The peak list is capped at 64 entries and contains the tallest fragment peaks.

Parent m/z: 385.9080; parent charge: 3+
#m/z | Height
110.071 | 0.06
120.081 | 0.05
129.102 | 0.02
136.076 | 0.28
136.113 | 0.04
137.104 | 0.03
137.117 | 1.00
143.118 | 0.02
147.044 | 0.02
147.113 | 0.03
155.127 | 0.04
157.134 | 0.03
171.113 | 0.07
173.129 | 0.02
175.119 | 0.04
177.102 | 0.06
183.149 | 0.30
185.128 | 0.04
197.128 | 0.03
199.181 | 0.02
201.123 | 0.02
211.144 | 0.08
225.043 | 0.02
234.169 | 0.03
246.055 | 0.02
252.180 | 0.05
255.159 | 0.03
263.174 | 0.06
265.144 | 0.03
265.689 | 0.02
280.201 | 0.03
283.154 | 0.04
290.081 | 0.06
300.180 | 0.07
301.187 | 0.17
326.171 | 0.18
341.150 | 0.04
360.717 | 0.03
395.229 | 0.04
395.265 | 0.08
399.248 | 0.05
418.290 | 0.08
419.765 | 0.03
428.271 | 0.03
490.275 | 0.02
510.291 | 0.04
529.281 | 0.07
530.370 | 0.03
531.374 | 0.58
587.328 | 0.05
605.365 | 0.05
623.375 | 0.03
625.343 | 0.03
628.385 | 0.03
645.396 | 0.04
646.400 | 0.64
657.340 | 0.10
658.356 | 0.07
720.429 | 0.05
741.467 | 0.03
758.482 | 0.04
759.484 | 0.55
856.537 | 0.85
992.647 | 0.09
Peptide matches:
  YK[Label:13C(6)15N(2)]PLDLR[Label:13C(6)15N(4)]PK[Label:13C(6)15N(2)] - 0.99
Modified residues: a heavy SILAC label on K2, a heavy SILAC label on R7 and a heavy SILAC label on K9; Elemental formula: C35[13C]18H88N6[15N]8O13; Mass error: -0.0 ppm; Share of listed intensity explained: 74%; Bond coverage: 8 of 8; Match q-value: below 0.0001; Observed mass: 1154.702 Da
Assignments: 136.076 = immonium Y | 137.117 = y1-18 | 155.127 = y1 | 183.149 = int. PL-28 | 211.144 = int. PL | 234.169 = y2-18 | 252.180 = y2 | 280.201 = int. LR[Label:13C(6)15N(4)] | 283.154 = b2-17 | 300.180 = b2 | 326.171 = int. PLD | 395.229 = int. DLR[Label:13C(6)15N(4)] | 418.290 = y3 | 419.765 = y7-18^2+ | 531.374 = y4 | 605.365 = int. PLDLR[Label:13C(6)15N(4)] | 625.343 = b5 | 628.385 = y5-18 | 646.400 = y5 | 741.467 = y6-18 | 759.484 = y6 | 856.537 = y7 | 992.647 = y8

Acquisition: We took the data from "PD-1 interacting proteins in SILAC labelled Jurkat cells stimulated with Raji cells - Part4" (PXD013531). organism=Homo sapiens. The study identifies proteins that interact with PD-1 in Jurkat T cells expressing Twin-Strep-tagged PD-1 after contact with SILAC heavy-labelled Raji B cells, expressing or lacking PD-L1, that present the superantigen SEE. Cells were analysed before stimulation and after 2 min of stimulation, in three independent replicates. Digestion enzyme: trypsin. Measured on Orbitrap Fusion Lumos. Note that fragments of known charge are reported as if singly charged.